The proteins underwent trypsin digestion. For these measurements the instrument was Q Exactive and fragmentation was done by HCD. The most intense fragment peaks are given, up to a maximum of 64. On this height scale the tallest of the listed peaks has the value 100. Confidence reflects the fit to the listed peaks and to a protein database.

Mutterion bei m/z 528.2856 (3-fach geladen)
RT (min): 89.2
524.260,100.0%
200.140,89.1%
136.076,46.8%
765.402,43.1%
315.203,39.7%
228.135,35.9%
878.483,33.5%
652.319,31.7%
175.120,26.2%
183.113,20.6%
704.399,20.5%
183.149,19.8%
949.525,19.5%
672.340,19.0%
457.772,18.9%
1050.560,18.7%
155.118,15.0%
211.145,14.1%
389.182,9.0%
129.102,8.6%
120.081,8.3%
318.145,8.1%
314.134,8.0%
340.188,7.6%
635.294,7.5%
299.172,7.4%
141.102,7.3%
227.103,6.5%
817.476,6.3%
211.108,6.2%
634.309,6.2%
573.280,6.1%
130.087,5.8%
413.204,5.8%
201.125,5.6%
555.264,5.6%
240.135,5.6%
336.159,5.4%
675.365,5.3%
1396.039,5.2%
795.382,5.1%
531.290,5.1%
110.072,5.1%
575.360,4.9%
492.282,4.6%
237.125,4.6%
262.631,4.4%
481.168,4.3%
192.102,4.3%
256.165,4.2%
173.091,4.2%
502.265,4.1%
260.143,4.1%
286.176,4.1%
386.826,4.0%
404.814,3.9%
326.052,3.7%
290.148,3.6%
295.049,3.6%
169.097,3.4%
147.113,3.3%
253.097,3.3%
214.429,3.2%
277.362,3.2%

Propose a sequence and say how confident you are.
NLAAYTALLQPHDR (prob. 99%)

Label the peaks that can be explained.
175.120 [y1], 290.148 [y2], 524.260 [y4], 262.631 [y4^2], 652.319 [y5], 765.402 [y6], 878.483 [y7], 949.525 [y8], 228.135 [b2], 299.172 [b3], 635.294 [y5-NH3], 318.145 [y5-NH3^2], 211.108 [b2-NH3], 200.140 [a2], 173.091 [int(TA)], 256.165 [int(LAA)], 286.176 [int(TAL)], 336.159 [int(AYT)], 110.072 [immonium H], 136.076 [immonium Y]

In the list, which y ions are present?
y1, y2, y4, y5, y6, y7 and y8.

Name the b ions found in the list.
b2 and b3.